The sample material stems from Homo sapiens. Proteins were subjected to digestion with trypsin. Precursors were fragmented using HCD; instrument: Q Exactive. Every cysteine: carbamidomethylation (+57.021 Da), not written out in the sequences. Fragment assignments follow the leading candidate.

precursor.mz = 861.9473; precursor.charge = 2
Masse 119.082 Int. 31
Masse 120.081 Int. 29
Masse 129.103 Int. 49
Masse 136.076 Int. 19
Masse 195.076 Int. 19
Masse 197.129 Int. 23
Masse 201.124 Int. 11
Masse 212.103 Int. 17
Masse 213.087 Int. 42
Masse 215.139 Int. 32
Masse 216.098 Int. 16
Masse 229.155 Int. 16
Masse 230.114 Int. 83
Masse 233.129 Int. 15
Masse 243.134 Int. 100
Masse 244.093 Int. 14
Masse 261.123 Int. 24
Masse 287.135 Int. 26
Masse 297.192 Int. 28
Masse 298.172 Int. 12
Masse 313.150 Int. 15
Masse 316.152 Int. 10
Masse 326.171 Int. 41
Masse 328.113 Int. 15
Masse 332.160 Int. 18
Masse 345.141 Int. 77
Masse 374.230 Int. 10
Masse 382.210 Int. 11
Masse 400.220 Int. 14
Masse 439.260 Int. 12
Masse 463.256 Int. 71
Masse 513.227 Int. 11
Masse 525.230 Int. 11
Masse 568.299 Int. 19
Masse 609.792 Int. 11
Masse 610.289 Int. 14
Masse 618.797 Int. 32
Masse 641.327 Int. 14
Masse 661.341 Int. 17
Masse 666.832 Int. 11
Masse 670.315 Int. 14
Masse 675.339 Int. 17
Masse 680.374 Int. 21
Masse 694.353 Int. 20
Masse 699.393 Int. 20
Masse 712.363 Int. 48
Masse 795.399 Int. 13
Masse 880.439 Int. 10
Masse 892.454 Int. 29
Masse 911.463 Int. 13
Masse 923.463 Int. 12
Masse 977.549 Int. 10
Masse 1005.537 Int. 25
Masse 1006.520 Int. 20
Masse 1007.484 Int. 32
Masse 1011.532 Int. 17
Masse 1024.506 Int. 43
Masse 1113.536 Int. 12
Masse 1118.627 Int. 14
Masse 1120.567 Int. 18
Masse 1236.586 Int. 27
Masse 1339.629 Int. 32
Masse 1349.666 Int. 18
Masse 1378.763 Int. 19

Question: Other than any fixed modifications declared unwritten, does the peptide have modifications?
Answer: No, nothing to report.

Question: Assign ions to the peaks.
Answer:
374.230,y3
699.393,y6
1011.532,y9
1378.763,y13
230.114,b2
345.141,b3
513.227,b5
641.327,b6
712.363,b7
923.463,b9
1024.506,b10
1236.586,b12
618.797,b12^2
1349.666,b13
675.339,b13^2
243.134,y2-H2O
212.103,b2-H2O
213.087,b2-NH3
328.113,b3-NH3
694.353,b7-H2O
1007.484,b10-NH3
609.792,b12-H2O^2
610.289,b12-NH3^2
666.832,b13-NH3^2
216.098,NT internal
244.093,QD internal
297.192,PAK internal
313.150,PNT internal
326.171,PDI internal
525.230,PNTPD internal
568.299,PDILE internal

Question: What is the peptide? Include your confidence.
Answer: TQDPAKAPNTPDILEI
Posterior probability: 0.99

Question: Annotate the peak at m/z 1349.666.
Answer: m/z 1349.666 is labelled b13, which refers to the first 13 residues (TQDPAKAPNTPDI), charge 1+.